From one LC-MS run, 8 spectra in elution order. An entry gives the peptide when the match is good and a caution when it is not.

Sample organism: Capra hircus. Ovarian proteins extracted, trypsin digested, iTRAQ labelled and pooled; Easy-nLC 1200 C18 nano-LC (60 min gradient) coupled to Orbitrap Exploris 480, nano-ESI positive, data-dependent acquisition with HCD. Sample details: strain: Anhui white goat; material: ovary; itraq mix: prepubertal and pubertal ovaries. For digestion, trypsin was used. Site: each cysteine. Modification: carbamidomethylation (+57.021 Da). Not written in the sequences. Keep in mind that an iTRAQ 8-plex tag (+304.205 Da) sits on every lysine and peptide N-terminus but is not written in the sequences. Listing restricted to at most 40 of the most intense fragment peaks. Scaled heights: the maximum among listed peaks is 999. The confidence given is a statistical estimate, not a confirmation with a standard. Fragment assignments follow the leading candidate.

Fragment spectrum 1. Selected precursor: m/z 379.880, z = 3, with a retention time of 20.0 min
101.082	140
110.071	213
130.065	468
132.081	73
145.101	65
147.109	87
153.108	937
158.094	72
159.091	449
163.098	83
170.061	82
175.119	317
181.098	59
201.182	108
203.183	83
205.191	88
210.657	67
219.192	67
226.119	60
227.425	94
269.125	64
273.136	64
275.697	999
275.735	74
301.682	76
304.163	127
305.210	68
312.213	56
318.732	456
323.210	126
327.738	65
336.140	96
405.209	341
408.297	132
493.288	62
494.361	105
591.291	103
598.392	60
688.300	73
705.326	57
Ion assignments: -
Candidate peptides: none found

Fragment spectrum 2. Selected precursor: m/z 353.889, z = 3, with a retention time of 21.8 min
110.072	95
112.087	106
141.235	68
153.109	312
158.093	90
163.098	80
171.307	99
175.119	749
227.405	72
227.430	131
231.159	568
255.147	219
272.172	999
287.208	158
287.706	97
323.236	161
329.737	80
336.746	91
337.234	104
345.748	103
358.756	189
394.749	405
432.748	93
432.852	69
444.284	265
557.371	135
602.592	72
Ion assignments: -
Candidate peptides: none found

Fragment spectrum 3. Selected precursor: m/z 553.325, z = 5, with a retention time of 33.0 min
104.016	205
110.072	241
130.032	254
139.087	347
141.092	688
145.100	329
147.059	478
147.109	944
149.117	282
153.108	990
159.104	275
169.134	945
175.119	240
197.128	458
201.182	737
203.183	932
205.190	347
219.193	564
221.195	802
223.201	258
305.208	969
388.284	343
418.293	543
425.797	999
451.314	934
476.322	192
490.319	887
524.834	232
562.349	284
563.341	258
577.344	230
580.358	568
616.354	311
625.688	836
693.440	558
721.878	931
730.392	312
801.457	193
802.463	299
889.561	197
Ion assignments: -
Candidate peptides: no reliable match

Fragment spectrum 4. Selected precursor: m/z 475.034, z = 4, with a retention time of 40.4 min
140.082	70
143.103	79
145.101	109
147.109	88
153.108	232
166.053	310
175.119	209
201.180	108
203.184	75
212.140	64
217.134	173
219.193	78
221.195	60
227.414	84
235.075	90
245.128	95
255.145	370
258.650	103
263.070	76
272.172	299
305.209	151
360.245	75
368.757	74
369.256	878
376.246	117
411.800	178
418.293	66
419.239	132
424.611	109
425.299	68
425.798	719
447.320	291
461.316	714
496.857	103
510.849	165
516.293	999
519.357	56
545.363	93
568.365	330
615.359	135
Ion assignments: -
Candidate peptides: unknown

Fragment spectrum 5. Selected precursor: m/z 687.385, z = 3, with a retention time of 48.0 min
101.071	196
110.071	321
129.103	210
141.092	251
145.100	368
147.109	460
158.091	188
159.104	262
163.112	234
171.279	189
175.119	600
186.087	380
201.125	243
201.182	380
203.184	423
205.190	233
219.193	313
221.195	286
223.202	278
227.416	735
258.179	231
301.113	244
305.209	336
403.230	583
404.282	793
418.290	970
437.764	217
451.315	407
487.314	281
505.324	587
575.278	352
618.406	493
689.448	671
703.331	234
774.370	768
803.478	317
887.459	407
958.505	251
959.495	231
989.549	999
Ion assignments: 175.119 [y1], 403.230 [y3], 575.278 [y5], 703.331 [y6], 774.370 [y7], 887.459 [y8], 958.505 [y9], 404.282 [b1], 505.324 [b2], 618.406 [b3], 689.448 [b4], 803.478 [b5], 989.549 [b7], 158.091 [y1-NH3], 487.314 [b2-H2O], 186.087 [AN internal], 301.113 [NAD internal], 101.071 [immonium Q]
Candidate peptides:
  VTIANADLALAQGDVER 0.90
Matched intensity: 52% | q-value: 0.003

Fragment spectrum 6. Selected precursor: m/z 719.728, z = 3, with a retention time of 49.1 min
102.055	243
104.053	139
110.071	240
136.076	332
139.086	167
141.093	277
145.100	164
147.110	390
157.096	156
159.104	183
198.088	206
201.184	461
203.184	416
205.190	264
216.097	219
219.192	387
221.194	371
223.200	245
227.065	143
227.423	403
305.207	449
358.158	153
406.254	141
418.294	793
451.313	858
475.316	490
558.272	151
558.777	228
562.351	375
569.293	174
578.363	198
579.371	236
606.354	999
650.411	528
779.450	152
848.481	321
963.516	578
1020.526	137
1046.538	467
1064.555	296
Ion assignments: 451.313 [y1], 579.371 [y2], 650.411 [y3], 779.450 [y4], 418.294 [b1], 475.316 [b2], 606.354 [b3], 848.481 [b5], 963.516 [b6], 1064.555 [b7], 562.351 [y2-NH3], 1046.538 [b7-H2O], 578.363 [a3], 198.088 [NT-H2O internal], 216.097 [NT internal], 358.158 [LED internal], 102.055 [immonium E], 104.053 [immonium M]
Candidate peptides:
  LGMLEDTVNTEAQK 0.99
Matched intensity: 55% | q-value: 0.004

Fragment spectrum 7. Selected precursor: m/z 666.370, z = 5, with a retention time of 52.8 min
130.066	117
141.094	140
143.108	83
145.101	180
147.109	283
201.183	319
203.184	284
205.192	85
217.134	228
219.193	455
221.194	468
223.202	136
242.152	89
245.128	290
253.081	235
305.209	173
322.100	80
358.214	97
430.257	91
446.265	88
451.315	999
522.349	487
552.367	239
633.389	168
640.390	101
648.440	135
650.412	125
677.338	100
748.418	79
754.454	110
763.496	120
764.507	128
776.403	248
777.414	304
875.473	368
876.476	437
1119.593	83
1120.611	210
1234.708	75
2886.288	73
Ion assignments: -
Candidate peptides: no peptide assigned

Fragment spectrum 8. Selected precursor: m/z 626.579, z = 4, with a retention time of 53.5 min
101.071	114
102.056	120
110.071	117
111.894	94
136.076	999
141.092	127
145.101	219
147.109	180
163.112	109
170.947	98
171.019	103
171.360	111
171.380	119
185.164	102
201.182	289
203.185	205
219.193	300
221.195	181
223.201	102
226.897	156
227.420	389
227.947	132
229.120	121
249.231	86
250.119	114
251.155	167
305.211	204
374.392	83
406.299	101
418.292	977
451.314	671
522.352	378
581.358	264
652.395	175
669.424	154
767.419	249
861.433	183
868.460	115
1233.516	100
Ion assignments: 451.314 [y1], 522.352 [y2], 669.424 [y3], 418.292 [b1], 581.358 [b2], 652.395 [b3], 767.419 [b4], 868.460 [b5], 101.071 [immonium Q], 102.056 [immonium E], 136.076 [immonium Y], 305.211 [whole tag]
Candidate peptides:
  IYADTFGDINYQEFAK 0.95
Matched intensity: 52% | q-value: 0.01